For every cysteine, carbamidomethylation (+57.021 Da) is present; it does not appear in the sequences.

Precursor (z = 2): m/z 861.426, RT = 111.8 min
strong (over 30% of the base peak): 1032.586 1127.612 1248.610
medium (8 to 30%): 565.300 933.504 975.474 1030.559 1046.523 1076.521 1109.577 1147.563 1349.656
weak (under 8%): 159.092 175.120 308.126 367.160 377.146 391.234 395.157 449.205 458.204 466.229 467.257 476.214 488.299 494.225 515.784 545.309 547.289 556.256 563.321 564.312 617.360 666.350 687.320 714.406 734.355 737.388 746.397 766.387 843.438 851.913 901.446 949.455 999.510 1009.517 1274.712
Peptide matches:
  VSWTTATDNEELLSR | very high, 99%
Explained intensity: 30% | Bond coverage: 8 of 14 | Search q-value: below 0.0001 | Taxon: Toxoplasma gondii | Residues whose order the peaks leave open: V1-W3, D8-N9, E11-S14
Matched peaks: 175.120: y(1) +R, 617.360: y(5), 746.397: y(6) +E, 975.474: y(8) +DN, 1076.521: y(9) +T, 1147.563: y(10) +A, 1248.610: y(11) +T, 1349.656: y(12) +T, 476.214: internal SWTT, 159.092: Imm-W
Likely co-fragmented peptide: VSSGYVPPPVATPFSSK/2 at m/z 860.45, with 494.225: b(5), 565.300: y(5), 666.350: y(6), 737.388: y(7), 933.504: y(9), 1030.559: y(10), 1127.612: y(11)

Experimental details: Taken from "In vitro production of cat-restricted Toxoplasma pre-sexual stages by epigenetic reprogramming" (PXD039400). Species listed for the study: Homo sapiens and Toxoplasma gondii RH. Sample conditions: strain: RH AP2XII-1 mAID / AP2XI-2 mAID; material: infected human foreskin fibroblast cells; genotype: AP2XII-1 and AP2XI-2 conditional double knockdown (auxin-inducible degron); treatment: indole-3-acetic acid (AP2 depletion); time: 48 h; medium: DMEM with 10% fetal bovine serum. Protease used: trypsin. Instrument for these spectra: Q Exactive HF.